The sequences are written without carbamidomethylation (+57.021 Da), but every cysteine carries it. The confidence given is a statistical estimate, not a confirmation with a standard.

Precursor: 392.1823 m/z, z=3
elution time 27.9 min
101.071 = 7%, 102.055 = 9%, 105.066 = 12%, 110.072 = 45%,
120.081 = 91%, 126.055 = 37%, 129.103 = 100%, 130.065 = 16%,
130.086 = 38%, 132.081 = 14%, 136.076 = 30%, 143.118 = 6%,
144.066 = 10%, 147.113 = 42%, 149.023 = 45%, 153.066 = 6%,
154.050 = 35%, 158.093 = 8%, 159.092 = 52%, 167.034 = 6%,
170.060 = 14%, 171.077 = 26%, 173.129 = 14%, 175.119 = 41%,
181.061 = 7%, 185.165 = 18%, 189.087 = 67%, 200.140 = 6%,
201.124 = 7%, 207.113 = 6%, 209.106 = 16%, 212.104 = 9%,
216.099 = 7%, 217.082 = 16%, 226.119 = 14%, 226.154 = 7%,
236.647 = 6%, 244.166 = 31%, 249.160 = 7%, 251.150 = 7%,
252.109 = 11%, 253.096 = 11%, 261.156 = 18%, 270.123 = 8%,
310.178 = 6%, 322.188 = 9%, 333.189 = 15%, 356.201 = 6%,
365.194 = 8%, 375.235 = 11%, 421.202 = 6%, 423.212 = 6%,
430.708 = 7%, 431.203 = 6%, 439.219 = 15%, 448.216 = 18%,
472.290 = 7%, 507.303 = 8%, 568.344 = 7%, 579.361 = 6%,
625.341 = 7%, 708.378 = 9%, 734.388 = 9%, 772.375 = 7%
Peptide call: SEWM[+15.9949]NHINK
Estimated confidence: confident
Competing matches: -
Theoretical neutral mass: 1173.5237 Da; Mass error: +1.2 ppm; Organism: Homo sapiens; Observed mass: 1173.525 Da
Labelled peaks:
m/z 102.055: imm E
m/z 110.072: imm H
m/z 129.103: y1-H2O
m/z 130.086: y1-NH3
m/z 147.113: y1
m/z 159.092: imm W
m/z 189.087: a2
m/z 217.082: b2
m/z 261.156: y2
m/z 365.194: int(NHI)
m/z 625.341: y5
m/z 708.378: y6-CH4SO
m/z 772.375: y6

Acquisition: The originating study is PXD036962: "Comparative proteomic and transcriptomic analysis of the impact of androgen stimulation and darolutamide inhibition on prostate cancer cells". organism=Homo sapiens. Experimental condition: strain: VCaP; material: prostate cancer cell line. Proteins were subjected to digestion with trypsin. Acquisition: HCD on Q Exactive Plus.